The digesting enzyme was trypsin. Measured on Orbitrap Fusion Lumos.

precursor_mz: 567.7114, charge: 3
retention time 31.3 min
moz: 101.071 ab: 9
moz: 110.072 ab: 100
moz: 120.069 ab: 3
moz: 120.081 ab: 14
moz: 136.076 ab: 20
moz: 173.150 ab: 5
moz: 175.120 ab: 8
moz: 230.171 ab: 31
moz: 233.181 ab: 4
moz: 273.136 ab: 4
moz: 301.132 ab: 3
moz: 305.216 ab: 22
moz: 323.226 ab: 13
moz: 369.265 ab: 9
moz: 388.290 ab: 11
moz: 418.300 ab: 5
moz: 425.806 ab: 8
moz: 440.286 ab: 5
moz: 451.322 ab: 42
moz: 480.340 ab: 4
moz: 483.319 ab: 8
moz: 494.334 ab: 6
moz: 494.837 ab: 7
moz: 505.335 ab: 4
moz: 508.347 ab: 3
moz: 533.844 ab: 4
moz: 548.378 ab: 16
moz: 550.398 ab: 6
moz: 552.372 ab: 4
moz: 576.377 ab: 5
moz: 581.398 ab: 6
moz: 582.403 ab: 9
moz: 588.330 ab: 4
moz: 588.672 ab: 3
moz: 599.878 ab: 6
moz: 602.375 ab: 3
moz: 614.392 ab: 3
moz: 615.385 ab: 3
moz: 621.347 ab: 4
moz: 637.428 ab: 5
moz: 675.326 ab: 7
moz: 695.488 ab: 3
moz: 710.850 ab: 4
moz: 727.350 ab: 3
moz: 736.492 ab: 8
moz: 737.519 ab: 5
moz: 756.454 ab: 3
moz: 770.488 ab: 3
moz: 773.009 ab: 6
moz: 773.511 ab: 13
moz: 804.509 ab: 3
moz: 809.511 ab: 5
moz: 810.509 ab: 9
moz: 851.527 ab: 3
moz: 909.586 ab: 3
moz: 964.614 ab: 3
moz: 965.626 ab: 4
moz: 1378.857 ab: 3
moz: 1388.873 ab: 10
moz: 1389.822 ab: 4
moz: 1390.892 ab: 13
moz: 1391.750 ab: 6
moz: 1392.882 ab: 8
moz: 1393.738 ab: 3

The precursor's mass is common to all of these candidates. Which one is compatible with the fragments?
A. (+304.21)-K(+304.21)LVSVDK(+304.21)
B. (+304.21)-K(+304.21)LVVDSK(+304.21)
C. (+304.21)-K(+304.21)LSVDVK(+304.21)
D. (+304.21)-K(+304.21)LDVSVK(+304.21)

Result: D, (+304.21)-K(+304.21)LDVSVK(+304.21). Matched b and y ions stand at 6 for A, 6 for B, 8 for C and 12 for D.

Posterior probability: 99%
Peak assignments:
* 451.322 = y_1
* 305.216 = intact tag
* 369.265 = b_1++
* 736.492 = y_4
* 483.319 = b_3++
* 425.806 = b_2++
* 550.398 = y_2
* 637.428 = y_3
* 576.377 = b_5++
* 737.519 = b_1
* 965.626 = b_3
* 964.614 = y_6
* 851.527 = y_5